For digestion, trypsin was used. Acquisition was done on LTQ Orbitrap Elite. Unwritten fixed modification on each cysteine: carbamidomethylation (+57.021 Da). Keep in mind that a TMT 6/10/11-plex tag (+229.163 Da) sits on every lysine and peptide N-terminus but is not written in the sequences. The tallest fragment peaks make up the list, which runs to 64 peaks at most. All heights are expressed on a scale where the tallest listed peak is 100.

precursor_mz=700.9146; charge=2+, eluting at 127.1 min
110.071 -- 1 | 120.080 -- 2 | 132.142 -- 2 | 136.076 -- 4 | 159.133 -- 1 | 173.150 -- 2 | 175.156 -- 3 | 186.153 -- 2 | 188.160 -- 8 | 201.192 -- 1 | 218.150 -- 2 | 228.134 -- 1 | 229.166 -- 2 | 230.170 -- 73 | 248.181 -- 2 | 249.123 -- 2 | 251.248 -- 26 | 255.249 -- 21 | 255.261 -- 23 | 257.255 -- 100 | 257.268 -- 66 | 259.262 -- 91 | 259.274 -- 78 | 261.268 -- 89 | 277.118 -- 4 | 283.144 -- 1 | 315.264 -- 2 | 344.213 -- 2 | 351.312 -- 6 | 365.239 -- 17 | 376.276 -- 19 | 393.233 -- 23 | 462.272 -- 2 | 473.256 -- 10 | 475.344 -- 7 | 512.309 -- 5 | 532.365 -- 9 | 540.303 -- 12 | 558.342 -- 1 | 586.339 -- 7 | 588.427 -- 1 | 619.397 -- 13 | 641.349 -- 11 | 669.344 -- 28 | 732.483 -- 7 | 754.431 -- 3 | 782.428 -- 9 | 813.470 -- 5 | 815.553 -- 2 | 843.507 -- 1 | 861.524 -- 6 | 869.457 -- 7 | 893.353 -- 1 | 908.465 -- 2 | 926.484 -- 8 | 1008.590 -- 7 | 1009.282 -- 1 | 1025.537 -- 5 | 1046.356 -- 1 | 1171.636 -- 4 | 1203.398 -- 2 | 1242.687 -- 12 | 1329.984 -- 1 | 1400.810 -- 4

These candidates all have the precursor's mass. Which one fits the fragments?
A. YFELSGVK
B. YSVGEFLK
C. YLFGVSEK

Choice A, YFELSGVK.

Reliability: secure
Assigned peaks: y1 at 376.276, y2 at 475.344, y3 at 532.365, y4 at 619.397, y5 at 732.483, y6 at 861.524, y7 at 1008.590, b1 at 393.233, b2 at 540.303, b3 at 669.344, b4 at 782.428, b5 at 869.457, b6 at 926.484, y6-H2O at 843.507, b6-H2O at 908.465, a1 at 365.239, a2 at 512.309, a3 at 641.349, a4 at 754.431, p at 1400.810, immonium F at 120.080, immonium Y at 136.076, intact tag at 230.170